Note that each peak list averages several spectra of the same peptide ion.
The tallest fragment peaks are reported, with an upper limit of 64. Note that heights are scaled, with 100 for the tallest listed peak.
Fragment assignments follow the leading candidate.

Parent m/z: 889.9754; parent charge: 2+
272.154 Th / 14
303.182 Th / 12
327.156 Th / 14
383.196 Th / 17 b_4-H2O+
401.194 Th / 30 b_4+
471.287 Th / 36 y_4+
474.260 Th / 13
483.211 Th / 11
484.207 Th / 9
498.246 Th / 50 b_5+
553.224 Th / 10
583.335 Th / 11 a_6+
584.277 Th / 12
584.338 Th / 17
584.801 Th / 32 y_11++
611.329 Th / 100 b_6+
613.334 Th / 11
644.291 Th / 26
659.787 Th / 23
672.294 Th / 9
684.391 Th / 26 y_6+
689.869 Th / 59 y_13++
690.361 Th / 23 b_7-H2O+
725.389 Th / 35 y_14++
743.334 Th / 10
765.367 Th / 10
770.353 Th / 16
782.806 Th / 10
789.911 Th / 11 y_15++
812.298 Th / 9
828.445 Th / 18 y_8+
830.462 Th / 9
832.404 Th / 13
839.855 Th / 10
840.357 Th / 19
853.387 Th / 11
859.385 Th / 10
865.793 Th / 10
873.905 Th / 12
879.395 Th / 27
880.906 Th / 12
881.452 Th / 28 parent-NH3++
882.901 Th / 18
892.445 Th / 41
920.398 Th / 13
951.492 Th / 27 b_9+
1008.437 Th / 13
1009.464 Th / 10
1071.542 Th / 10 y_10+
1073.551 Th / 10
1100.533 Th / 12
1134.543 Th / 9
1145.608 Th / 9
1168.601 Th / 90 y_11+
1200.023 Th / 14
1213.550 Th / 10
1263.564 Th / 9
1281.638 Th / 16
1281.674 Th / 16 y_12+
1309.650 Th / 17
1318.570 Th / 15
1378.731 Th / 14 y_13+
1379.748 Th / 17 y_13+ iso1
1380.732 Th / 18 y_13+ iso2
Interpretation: LSEAPLPGWGSNVPNLK
Probability correct: 0.99
Mods: none | Elemental formula: C81H127N21O24 | Explained intensity: 53% | Cleavages seen: 9 of 16 | Order not shown by the fragments: L1-S2, G8-W9, G10-S11, N12-V13, P14-K17

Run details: Sample species: Zea mays. MS/MS fragmentation: CID.